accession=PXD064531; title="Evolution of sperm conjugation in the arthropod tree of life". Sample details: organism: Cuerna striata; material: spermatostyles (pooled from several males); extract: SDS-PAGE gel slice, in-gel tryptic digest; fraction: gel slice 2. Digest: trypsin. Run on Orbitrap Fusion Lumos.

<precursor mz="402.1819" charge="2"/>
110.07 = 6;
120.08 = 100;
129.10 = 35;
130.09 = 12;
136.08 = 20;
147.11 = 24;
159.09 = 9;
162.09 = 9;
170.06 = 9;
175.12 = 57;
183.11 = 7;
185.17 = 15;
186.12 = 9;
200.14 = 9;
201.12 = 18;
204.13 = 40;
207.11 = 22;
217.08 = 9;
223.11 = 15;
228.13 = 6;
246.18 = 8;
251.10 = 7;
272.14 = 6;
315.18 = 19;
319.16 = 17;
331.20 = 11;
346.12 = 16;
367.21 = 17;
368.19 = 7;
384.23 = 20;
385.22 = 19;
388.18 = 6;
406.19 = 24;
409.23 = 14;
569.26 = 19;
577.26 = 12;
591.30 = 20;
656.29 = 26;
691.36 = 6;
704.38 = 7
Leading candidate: FSYSDGK
How sure: confident, 99%
Also possible: none
PTMs: none
Precursor error: -0.6 ppm
Matched intensity: 53%
Bond coverage: 6 of 6
Measured neutral mass: 802.349 Da
Stretches of unproven order: none
Peak identities: imm(F) at 120.08, y1-H2O at 129.10, y1-NH3 at 130.09, imm(Y) at 136.08, y1 at 147.11, y2-H2O at 186.12, y2 at 204.13, a2 at 207.11, internal-SY-CO at 223.11, internal-SY at 251.10, y3 at 319.16, y4-H2O at 388.18, y4 at 406.19, y5 at 569.26, y6 at 656.29